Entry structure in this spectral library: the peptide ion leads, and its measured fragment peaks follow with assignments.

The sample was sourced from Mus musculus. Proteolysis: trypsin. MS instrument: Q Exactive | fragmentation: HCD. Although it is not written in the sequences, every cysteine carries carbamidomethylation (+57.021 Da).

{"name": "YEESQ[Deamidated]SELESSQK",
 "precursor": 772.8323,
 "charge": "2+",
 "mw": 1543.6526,
 "peakList": [[119.049,43],[129.102,76,"y1-H2O"],[130.086,42,"y1-NH3"],[136.075,999,"imm(Y)"],[147.112,80,"y1"],[171.076,31],[185.128,51],[189.086,30,"int ES-CO"],[199.070,131,"int ES-H2O"],[202.085,110],[205.149,68],[205.161,32],[217.081,103,"int ES"],[231.096,33,"int EE-CO"],[241.081,35,"int EE-H2O"],[243.133,51,"int EL"],[247.107,44],[257.160,35,"y2-H2O"],[258.144,89,"y2-NH3"],[259.092,71,"int EE"],[265.117,927,"a2"],[275.170,48,"y2"],[293.112,668,"b2"],[310.102,44],[314.170,111],[328.113,101,"int EES-H2O"],[330.165,42,"int SEL"],[346.124,62,"int EES"],[347.191,78],[362.202,149,"y3"],[385.208,33],[397.135,32],[415.145,55],[422.154,110,"b3"],[427.254,41],[441.198,30],[449.234,355,"y4"],[457.155,26],[459.207,27,"int Q[Deamidated]SEL"],[460.275,63],[491.177,51,"b4-H2O"],[498.291,38],[514.248,27],[526.177,42],[544.188,37],[560.265,40,"y5-H2O"],[578.277,207,"y5"],[589.315,28],[657.272,39],[675.281,25],[691.360,215,"y6"],[802.391,27,"y7-H2O"],[820.402,103,"y7"],[889.423,36,"y8-H2O"],[907.434,373,"y8"],[1018.469,48,"y9-H2O"],[1036.477,152,"y9"],[1105.498,32,"y10-H2O"],[1123.509,332,"y10"],[1216.528,26],[1234.539,118,"y11-H2O"],[1252.551,325,"y11"],[1363.582,34,"y12-H2O"],[1381.596,66,"y12"]]}
Certainty: 99%